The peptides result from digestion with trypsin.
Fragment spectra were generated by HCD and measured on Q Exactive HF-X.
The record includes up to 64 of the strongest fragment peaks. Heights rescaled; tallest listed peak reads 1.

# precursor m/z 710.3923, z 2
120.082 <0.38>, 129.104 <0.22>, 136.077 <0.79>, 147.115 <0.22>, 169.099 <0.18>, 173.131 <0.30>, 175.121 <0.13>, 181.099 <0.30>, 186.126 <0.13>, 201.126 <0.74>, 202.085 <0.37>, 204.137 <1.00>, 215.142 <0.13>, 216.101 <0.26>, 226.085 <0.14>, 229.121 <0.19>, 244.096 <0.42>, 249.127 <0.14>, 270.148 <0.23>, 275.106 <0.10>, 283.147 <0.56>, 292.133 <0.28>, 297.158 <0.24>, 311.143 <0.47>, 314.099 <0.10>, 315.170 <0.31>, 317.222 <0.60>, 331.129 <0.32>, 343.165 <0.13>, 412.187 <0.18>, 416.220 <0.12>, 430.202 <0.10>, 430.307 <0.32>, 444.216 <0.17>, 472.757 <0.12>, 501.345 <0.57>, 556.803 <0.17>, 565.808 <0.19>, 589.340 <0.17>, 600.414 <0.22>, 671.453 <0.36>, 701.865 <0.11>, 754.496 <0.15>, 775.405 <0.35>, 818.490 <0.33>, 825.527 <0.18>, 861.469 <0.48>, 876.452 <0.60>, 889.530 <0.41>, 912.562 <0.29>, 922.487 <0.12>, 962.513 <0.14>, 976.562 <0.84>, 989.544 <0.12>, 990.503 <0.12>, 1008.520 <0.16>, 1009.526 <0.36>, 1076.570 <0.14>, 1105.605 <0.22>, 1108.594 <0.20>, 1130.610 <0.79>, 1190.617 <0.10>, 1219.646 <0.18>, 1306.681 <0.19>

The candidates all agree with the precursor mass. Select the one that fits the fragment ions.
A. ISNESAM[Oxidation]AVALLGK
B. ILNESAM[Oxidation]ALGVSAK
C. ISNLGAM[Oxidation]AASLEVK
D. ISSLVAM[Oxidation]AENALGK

The answer is A. b and y ions matched: 16 for A, 2 for B, 6 for C and 6 for D.

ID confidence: 0.90
Marked peaks: 129.104 -> y1-H2O | 147.115 -> y1 | 173.131 -> a2 | 186.126 -> y2-H2O | 201.126 -> b2 | 204.137 -> y2 | 297.158 -> b3-H2O | 315.170 -> b3 | 317.222 -> y3 | 331.129 -> internal SNE | 416.220 -> a4 | 430.307 -> y4 | 444.216 -> b4 | 501.345 -> y5 | 600.414 -> y6 | 671.453 -> y7 | 754.496 -> y8-CH4SO | 818.490 -> y8 | 825.527 -> y9-CH4SO | 889.530 -> y9 | 912.562 -> y10-CH4SO | 976.562 -> y10 | 1105.605 -> y11 | 1219.646 -> y12 | 1306.681 -> y13